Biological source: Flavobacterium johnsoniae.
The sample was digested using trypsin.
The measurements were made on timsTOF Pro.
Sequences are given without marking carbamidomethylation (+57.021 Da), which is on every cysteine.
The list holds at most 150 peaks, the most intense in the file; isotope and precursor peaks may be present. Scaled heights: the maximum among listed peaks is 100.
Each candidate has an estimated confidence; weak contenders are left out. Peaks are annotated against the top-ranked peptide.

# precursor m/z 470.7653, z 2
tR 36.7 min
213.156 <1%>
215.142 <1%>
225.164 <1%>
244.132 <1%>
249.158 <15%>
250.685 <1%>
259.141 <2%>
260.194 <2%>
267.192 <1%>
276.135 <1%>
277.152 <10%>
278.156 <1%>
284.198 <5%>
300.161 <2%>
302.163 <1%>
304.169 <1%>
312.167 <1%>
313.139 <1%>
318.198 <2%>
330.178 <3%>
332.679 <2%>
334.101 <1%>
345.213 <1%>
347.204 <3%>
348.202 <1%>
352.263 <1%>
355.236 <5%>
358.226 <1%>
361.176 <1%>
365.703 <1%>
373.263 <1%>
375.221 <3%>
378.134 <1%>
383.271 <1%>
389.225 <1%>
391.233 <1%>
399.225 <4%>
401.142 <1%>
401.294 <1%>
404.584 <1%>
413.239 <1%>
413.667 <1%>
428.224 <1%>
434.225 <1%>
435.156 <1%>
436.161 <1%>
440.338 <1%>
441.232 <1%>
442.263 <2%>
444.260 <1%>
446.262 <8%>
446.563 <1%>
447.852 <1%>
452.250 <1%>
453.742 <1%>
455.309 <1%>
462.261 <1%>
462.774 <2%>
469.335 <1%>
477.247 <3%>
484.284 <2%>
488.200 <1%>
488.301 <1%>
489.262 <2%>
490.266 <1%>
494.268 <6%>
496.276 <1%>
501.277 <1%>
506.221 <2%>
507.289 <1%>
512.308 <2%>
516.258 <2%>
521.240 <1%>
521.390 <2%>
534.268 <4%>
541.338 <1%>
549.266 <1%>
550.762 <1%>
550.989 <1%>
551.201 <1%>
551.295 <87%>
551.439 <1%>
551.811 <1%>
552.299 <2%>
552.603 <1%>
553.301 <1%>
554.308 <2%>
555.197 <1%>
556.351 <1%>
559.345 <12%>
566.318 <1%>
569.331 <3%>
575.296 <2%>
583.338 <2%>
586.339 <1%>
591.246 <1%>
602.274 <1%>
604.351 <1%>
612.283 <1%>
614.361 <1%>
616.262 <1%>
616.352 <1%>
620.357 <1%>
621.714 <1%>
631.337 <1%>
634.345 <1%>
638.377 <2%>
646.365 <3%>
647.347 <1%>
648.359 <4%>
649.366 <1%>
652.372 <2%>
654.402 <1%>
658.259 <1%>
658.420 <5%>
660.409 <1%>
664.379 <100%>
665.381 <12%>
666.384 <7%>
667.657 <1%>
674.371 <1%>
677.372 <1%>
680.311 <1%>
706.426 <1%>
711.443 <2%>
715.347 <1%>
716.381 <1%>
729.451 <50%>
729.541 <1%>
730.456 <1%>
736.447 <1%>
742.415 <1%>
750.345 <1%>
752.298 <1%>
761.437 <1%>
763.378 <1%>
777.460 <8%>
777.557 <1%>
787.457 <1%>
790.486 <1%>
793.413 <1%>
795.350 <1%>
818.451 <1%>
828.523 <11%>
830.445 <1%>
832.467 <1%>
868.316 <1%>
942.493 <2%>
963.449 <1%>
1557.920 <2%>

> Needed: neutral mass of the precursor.
Multiplying (m/z − 1.00728) by 2 gives a neutral mass of 939.516 Da.

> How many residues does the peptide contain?
A total of 8 residues.

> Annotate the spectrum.
347.204 is y3 +ATR | 494.268 is y4 +F | 551.295 is y5 +G | 664.379 is y6 +I | 777.460 is y7 +L | 277.152 is b2 +YL | 330.178 is y3-NH3 | 477.247 is y4-NH3 | 534.268 is y5-NH3 | 646.365 is y6-H2O | 259.141 is b2-H2O | 647.347 is b6-H2O | 249.158 is a2 | 462.261 is p-NH3 2+ | 276.135 is internal GFA | 278.156 is b2 M+1 | 552.299 is y5 M+1 | 553.301 is y5 M+2 | 665.381 is y6 M+1 | 666.384 is y6 M+2

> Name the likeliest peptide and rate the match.
1. YLIGFATR	0.99
Further peaks fit a co-eluting peptide: IVAVIADIK (2+), giving 284.198 is b3 | 375.221 is y3 | 446.262 is y4 | 559.345 is y5 | 729.451 is y7 | 828.523 is y8